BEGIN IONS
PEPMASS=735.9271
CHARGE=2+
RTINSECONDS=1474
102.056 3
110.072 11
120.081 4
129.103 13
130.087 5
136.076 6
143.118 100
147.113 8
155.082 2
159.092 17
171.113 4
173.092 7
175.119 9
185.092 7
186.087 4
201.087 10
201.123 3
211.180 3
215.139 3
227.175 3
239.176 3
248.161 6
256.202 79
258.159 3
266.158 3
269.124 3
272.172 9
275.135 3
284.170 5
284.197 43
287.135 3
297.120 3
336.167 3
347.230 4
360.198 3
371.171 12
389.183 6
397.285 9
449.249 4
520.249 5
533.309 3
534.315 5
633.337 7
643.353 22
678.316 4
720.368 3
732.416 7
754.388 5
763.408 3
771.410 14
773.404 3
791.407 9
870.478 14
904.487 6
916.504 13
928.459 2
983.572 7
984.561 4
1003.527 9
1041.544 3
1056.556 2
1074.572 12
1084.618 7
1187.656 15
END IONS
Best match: (cam)-ILIASPSPTHIHK (0.85)
Theoretical neutral mass: 1469.8354 Da | Intensity explained: 58% | Cleavages seen: 9 of 12 | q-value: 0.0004 | From protein: Hypoxia-inducible factor 1-alpha (HIF1A, Q16665) | Precursor neutral mass: 1469.840 Da | Residues whose order the peaks leave open: P6-S7, P8-T9, H10-I11
Annotated peaks: immonium H = 110.072, y1-H2O = 129.103, y1-NH3 = 130.087, a1 = 143.118, y1 = 147.113, b1 = 171.113, int(SP) = 185.092, int(LI) = 227.175, a2 = 256.202, y2 = 284.170, b2 = 284.197, int(PTH) = 336.167, b3 = 397.285, int(PTHI) = 449.249, int(PSPTH) = 520.249, y4 = 534.315, int(PSPTHI) = 633.337, y6 = 732.416, y8 = 916.504, y9 = 1003.527, y10-H2O = 1056.556, y10 = 1074.572

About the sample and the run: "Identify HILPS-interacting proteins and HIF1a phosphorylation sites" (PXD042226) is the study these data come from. Species: Homo sapiens. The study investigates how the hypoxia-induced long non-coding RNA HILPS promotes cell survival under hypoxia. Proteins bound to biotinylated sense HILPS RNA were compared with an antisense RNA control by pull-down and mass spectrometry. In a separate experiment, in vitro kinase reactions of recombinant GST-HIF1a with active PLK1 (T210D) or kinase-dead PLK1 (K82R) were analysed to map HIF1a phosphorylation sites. Recorded for this sample: material: in vitro kinase reaction (recombinant GST-HIF1a); treatment: kinase: PLK1 T210D (active). The peptides result from digestion with trypsin. Acquisition details: instrument Q Exactive, fragmentation HCD.